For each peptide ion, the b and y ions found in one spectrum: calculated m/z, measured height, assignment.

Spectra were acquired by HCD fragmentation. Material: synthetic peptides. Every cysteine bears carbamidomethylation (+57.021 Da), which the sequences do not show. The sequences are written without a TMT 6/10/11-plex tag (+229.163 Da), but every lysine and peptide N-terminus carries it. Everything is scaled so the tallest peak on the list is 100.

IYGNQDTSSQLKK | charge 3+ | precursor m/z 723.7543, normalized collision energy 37
343.254 / 91 = b1;
367.270 / 10 = y2++;
376.276 / 54 = y1;
423.812 / 14 = y3++;
487.842 / 12 = y4++;
506.318 / 40 = b2;
531.358 / 17 = y5++;
563.339 / 20 = b3;
574.874 / 15 = y6++;
625.398 / 83 = y7++;
677.382 / 22 = b4;
682.911 / 14 = y8++;
733.534 / 27 = y2;
746.940 / 13 = y9++;
803.962 / 12 = y10++;
805.441 / 16 = b5;
832.473 / 31 = y11++;
846.618 / 19 = y3;
897.494 / 17 = b12++;
914.004 / 100 = y12++;
920.468 / 59 = b6;
974.676 / 7 = y4;
1021.515 / 9 = b7;
1061.708 / 12 = y5;
1108.547 / 8 = b8;
1148.740 / 13 = y6;
1195.579 / 8 = b9;
1249.788 / 10 = y7;
1323.638 / 9 = b10;
1364.815 / 9 = y8;
1436.722 / 7 = b11

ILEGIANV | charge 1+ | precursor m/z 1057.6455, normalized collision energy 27
232.129 / 3 = y2;
303.166 / 3 = y3;
343.254 / 77 = b1;
456.338 / 67 = b2;
585.381 / 100 = b3;
602.314 / 3 = y6;
642.402 / 54 = b4;
715.398 / 13 = y7;
755.486 / 90 = b5;
826.524 / 50 = b6;
940.567 / 19 = b7

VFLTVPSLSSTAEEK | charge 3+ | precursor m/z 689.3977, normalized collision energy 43
329.239 / 38 = b1;
376.276 / 100 = y1;
476.307 / 48 = b2;
505.318 / 48 = y2;
589.391 / 51 = b3;
634.361 / 44 = y3;
690.439 / 91 = b4;
705.398 / 33 = y4;
789.507 / 56 = b5;
806.446 / 9 = y5;
893.478 / 9 = y6;
973.592 / 16 = b7;
980.510 / 13 = y7

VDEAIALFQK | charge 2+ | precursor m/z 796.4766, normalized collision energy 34
329.239 / 64 = b1;
376.276 / 73 = y1;
444.266 / 100 = b2;
504.334 / 46 = y2;
573.308 / 43 = b3;
644.345 / 53 = b4;
651.403 / 49 = y3;
757.429 / 43 = b5;
764.487 / 27 = y4;
828.466 / 34 = b6;
835.524 / 33 = y5;
941.551 / 21 = b7;
948.608 / 11 = y6;
1019.645 / 10 = y7;
1088.619 / 7 = b8;
1148.688 / 9 = y8;
1216.677 / 3 = b9;
1263.715 / 6 = y9

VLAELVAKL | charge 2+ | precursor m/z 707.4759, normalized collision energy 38
132.102 / 3 = y1;
329.239 / 100 = b1;
330.236 / 8 = y4++;
442.323 / 57 = b2;
489.360 / 32 = y2;
513.360 / 32 = b3;
560.397 / 53 = y3;
641.929 / 35 = b8++;
642.402 / 84 = b4;
659.465 / 32 = y4;
755.486 / 49 = b5;
772.549 / 24 = y5;
854.555 / 38 = b6;
901.592 / 22 = y6;
925.592 / 19 = b7;
972.629 / 34 = y7;
1085.713 / 30 = y8

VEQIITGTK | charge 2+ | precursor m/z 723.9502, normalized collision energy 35
329.239 / 60 = b1;
376.276 / 37 = y1;
458.281 / 70 = b2;
477.323 / 17 = y2;
534.345 / 53 = y3;
586.340 / 100 = b3;
635.393 / 83 = y4;
699.424 / 73 = b4;
748.477 / 67 = y5;
812.508 / 40 = b5;
861.561 / 20 = y6;
913.556 / 13 = b6;
970.577 / 7 = b7;
989.619 / 13 = y7;
1071.625 / 3 = b8;
1118.662 / 20 = y8

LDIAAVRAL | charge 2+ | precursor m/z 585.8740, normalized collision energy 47
132.102 / 14 = y1;
203.139 / 7 = y2;
343.254 / 20 = b1;
359.240 / 11 = y3;
458.281 / 100 = b2;
484.808 / 6 = b7++;
520.327 / 1 = b8++;
529.346 / 31 = y5;
571.365 / 56 = b3;
600.383 / 30 = y6;
642.402 / 83 = b4;
713.440 / 93 = b5;
812.508 / 11 = b6;
828.494 / 15 = y8